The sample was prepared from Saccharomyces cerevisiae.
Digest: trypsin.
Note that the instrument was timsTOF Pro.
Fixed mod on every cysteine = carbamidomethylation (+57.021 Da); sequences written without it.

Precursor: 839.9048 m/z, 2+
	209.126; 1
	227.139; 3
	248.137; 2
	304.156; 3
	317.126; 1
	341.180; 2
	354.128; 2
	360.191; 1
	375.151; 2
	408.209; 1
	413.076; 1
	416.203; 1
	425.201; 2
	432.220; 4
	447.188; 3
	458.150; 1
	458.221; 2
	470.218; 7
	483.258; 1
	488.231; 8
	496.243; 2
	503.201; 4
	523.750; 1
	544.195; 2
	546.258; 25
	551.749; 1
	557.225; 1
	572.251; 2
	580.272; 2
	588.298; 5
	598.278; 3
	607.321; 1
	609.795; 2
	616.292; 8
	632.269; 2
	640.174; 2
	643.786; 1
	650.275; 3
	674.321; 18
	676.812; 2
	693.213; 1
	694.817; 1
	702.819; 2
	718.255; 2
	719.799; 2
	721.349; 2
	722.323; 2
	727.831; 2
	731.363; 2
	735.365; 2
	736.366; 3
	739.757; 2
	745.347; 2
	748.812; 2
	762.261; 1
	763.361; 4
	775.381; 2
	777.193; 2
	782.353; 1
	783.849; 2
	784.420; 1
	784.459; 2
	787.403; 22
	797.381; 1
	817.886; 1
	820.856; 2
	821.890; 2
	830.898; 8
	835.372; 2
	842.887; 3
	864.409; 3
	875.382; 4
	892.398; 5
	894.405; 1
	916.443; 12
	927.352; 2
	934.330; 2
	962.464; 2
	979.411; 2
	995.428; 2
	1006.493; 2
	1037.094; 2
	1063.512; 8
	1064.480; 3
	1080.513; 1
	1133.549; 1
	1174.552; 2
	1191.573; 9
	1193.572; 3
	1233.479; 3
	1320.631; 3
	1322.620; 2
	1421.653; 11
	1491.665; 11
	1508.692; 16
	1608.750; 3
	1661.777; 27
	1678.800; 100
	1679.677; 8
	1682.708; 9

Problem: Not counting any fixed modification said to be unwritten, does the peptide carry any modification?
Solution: None.

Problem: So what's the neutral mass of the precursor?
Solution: By the relation M = (m/z − 1.00728) × 2, M is 1677.795 Da.

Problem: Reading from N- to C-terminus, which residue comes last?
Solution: R (arginine).

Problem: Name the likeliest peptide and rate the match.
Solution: GISTEQFELQNQER
Match probability: 0.99

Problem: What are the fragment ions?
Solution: 304.156 is y2, 341.180 is b4-18, 432.220 is y3, 470.218 is b5-18, 488.231 is b5, 523.750 is y8-17(2+), 546.258 is y4, 588.298 is a6, 598.278 is b6-18, 616.292 is b6, 674.321 is y5, 702.819 is y11-17(2+), 735.365 is a7, 745.347 is b7-18, 763.361 is b7, 787.403 is y6, 830.898 is precursor-18(2+), 864.409 is a8, 875.382 is b8-17, 892.398 is b8, 916.443 is y7, 1063.512 is y8, 1133.549 is b10, 1174.552 is y9-17, 1191.573 is y9, 1320.631 is y10, 1421.653 is y11, 1491.665 is y12-17, 1508.692 is y12, 1678.800 is precursor

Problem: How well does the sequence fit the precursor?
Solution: Computed m/z 839.9052, giving -0.5 ppm error.

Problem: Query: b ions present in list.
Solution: b5, b6, b7, b8 and b10.